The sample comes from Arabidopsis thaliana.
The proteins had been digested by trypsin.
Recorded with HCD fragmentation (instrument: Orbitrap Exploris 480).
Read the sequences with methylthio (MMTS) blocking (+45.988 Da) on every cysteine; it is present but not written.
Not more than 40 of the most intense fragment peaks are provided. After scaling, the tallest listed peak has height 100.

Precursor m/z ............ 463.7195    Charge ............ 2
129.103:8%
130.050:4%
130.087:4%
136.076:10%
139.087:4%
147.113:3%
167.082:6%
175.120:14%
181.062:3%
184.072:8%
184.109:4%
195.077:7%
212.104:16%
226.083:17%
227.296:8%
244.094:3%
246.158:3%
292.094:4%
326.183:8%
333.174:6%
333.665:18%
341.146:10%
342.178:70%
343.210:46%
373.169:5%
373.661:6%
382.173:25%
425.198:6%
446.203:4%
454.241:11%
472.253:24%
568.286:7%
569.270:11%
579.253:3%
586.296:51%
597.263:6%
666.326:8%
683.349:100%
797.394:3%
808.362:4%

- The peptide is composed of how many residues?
  8 residues.

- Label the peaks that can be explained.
  683.349 y6+, 342.178 y6++, 586.296 y5+, 343.210 y3+, 472.253 y4+, 333.665 y6-NH3++, 226.083 b2-H2O+, 212.104 internal-NP, 175.120 y1+, 454.241 y4-H2O+, 569.270 y5-NH3+, 341.146 b3+, 666.326 y6-NH3+, 326.183 y3-NH3+, 568.286 y5-H2O+, 333.174 y6-H2O++, 130.050 b1+, 184.109 internal-NP-CO, 797.394 y7+, 244.094 b2+, 246.158 y2+

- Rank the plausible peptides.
  #1 (+42.01)-SNPNEPAR (firm, 99%)